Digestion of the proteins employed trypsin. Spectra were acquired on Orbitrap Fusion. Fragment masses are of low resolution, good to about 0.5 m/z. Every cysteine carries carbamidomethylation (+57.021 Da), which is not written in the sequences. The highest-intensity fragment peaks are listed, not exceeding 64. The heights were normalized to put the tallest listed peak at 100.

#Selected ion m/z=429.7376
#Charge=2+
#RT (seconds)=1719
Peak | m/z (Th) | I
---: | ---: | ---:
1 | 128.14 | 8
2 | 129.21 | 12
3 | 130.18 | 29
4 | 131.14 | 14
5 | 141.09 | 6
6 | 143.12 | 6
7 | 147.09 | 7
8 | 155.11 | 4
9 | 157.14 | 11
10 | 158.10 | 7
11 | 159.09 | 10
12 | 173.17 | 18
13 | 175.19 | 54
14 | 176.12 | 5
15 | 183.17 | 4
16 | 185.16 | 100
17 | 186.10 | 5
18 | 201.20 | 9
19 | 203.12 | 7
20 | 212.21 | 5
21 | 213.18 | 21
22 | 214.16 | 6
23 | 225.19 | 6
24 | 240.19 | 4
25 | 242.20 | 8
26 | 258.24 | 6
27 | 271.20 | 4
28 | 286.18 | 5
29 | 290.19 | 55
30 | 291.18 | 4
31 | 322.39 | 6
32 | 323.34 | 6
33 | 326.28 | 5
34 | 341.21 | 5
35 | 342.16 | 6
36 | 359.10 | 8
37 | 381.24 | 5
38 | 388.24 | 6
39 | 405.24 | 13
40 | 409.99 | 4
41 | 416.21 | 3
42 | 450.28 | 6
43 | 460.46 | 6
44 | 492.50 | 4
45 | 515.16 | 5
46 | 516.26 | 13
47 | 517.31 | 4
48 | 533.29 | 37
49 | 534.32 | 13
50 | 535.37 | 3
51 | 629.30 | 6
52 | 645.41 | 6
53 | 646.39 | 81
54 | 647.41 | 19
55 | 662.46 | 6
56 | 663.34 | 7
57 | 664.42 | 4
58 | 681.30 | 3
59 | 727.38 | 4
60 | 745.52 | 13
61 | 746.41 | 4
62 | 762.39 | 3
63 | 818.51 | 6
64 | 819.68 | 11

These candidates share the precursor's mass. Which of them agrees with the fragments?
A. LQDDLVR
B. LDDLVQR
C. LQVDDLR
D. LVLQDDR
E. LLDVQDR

The answer is D, LVLQDDR.

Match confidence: very strong, 99%
Fragment assignments:
* 157.14 = y1-H2O
* 175.19 = y1
* 185.16 = a2
* 213.18 = b2
* 290.19 = y2
* 326.28 = b3
* 388.24 = y3-NH3
* 405.24 = y3
* 516.26 = y4-NH3
* 517.31 = y4-NH3 M+1
* 533.29 = y4
* 534.32 = y4 M+1
* 629.30 = y5-NH3
* 646.39 = y5
* 647.41 = y5 M+1
* 727.38 = y6-H2O
* 745.52 = y6
* 746.41 = y6 M+1